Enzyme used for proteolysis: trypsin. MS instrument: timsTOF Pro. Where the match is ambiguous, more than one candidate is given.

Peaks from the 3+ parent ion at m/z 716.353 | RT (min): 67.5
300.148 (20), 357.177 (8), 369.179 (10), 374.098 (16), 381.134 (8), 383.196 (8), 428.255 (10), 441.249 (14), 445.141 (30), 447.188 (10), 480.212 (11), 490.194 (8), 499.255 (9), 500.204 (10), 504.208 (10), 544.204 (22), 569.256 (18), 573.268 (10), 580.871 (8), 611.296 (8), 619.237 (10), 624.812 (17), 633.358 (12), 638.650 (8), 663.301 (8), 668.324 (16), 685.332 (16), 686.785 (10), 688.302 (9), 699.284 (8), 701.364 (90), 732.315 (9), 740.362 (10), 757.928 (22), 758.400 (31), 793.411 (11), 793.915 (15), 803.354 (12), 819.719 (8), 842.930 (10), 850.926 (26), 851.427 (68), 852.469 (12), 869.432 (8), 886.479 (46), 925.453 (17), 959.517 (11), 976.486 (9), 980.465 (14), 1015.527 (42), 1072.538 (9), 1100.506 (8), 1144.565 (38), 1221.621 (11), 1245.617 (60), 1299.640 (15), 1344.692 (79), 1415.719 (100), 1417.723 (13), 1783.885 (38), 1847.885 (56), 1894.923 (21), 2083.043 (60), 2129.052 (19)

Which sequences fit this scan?
GLEM(+15.99)DAVAVTEEGKPYFFK (prob. 99%)

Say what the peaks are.
357.177 -> DAVA internal, 441.249 -> y3, 447.188 -> b4, 499.255 -> y8-H2O++, 544.204 -> b5-H2O, 569.256 -> b6-CH4SO, 668.324 -> b7-CH4SO, 701.364 -> y5, 732.315 -> b7, 793.411 -> y14++, 793.915 -> y14++ iso1, 803.354 -> b8, 850.926 -> y15++, 886.479 -> y7, 980.465 -> y17-NH3++, 1015.527 -> y8, 1144.565 -> y9, 1245.617 -> y10, 1344.692 -> y11, 1415.719 -> y12, 1783.885 -> y16-CH4SO, 1847.885 -> y16